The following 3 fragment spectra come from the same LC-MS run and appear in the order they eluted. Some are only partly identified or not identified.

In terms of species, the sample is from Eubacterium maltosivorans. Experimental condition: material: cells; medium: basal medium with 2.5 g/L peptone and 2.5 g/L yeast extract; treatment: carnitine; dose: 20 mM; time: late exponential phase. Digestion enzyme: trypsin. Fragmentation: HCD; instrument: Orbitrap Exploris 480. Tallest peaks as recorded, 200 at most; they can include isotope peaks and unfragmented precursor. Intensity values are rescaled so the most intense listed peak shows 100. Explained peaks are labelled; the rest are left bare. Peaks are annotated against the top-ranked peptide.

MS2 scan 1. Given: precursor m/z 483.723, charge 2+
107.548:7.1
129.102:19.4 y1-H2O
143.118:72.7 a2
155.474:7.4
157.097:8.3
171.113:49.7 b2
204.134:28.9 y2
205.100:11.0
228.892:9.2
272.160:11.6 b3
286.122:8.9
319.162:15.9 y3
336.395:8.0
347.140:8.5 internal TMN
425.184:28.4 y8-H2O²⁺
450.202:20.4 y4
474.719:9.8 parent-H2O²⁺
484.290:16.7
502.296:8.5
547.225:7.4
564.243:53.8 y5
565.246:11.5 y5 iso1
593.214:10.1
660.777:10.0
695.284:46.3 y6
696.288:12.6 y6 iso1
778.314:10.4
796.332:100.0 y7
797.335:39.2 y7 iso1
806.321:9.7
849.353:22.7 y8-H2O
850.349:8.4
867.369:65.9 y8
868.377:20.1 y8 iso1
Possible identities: {"VATMNMN[+0.9840]GK": 0.99}
Calculated monoisotopic mass: 965.4310 Da | Matched intensity: 82%

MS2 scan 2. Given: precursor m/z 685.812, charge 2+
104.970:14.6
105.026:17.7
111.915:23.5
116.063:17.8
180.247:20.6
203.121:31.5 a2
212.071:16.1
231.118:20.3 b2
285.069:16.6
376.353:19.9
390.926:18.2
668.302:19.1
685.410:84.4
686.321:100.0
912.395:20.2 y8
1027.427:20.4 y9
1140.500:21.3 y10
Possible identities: {"MVLDC[+71.0371]ANGASYR": 0.35}

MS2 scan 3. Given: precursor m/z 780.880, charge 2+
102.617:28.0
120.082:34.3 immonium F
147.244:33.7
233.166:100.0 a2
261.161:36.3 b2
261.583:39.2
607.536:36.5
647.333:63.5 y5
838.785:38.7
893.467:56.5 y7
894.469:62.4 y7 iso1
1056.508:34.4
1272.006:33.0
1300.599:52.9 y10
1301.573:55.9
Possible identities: {"FIEDYFVQLC[+71.0371]GR": 0.35}